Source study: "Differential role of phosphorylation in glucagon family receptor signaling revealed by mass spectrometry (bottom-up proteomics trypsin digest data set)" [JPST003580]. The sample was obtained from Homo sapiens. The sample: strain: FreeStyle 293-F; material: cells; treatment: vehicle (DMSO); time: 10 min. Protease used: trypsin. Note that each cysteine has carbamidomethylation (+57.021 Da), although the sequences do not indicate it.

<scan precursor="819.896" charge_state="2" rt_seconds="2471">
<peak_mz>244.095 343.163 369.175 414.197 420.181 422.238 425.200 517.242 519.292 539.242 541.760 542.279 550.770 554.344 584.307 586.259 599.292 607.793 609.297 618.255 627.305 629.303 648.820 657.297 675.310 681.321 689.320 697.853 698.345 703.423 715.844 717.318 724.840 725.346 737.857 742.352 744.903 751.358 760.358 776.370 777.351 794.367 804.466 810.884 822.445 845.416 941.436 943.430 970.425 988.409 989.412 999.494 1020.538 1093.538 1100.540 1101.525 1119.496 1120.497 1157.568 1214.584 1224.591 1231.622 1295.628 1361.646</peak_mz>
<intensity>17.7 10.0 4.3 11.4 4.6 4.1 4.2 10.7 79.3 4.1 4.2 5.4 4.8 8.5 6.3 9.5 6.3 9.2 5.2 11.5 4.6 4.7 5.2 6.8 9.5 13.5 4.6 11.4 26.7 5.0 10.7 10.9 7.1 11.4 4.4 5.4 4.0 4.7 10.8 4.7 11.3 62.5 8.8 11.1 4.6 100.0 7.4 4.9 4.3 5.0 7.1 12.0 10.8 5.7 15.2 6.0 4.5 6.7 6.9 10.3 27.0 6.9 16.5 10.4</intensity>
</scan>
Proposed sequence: KPGAGDTAFPGTGGFSAT
Reliability: 99%
Other contenders: -
Modified residues: none
Elemental formula: C72H107N19O25
Monoisotopic mass: 1637.7686 Da
Intensity explained: 50%
Bond coverage: 10 of 17
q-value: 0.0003
Protein: RNA-binding protein 14 (RBM14, Q96PK6)
Organism: Homo sapiens
Measured neutral mass: 1637.777 Da
Peptide ends: one end was not made by the enzyme
Residues the ladder does not order: K1-T7, P10-G11
Annotated peaks: y_4 at 425.200; internal PGTGGF at 517.242; y_6 at 539.242; b_12-H2O 2+ at 541.760; b_12 2+ at 550.770; b_14-NH3 2+ at 599.292; b_14 2+ at 607.793; b_7-H2O at 609.297; b_7 at 627.305; b_15 2+ at 681.321; b_8 at 698.345; b_16-H2O 2+ at 715.844; b_16 2+ at 724.840; b_16 2+ iso1 at 725.346; b_17-H2O 2+ at 751.358; b_17 2+ at 760.358; y_9-H2O at 776.370; y_9 at 794.367; precursor-H2O 2+ at 810.884; b_9 at 845.416; y_10 at 941.436; b_11 at 999.494; b_12 at 1100.540; b_13 at 1157.568; b_14 at 1214.584; b_15 at 1361.646